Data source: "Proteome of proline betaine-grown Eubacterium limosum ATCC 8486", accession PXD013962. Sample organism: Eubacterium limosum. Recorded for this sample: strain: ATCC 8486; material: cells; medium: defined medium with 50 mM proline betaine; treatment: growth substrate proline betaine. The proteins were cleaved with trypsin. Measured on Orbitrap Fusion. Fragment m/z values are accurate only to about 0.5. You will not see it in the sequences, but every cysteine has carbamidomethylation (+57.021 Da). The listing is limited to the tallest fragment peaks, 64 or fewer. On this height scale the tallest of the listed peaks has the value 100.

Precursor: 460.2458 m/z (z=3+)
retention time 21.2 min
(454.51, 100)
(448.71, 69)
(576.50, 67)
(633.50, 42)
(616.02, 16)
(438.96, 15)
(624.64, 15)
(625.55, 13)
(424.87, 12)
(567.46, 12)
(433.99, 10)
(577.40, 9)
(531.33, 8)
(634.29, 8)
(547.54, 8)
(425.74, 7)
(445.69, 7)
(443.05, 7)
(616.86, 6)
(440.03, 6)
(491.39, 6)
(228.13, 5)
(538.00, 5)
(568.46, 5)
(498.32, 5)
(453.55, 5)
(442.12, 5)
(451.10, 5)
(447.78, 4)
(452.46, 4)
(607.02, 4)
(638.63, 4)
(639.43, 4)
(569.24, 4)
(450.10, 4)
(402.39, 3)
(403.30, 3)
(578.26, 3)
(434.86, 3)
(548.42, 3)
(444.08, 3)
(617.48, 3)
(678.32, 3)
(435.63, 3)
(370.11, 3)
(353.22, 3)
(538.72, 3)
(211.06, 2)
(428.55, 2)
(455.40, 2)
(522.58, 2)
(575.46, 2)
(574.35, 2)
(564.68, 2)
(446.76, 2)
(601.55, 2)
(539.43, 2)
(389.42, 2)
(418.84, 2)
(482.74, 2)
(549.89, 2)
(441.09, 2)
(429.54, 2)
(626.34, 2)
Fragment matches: y7(2+) (433.99); y10(2+) (576.50); y11(2+) (633.50); b2 (228.13); y10-H2O(2+) (567.46)
Match: INGLNEHFAVHK
Confidence: 0.99
Mods: none
Monoisotopic mass: 1377.7153 Da
Precursor mass error: +0.2 ppm
Cleavages seen: 3 of 11
From protein: Small ribosomal subunit protein uS15 (rpsO, A0A0U2MFP4)
Protein positions: 35-46
Protein's organism: Eubacterium limosum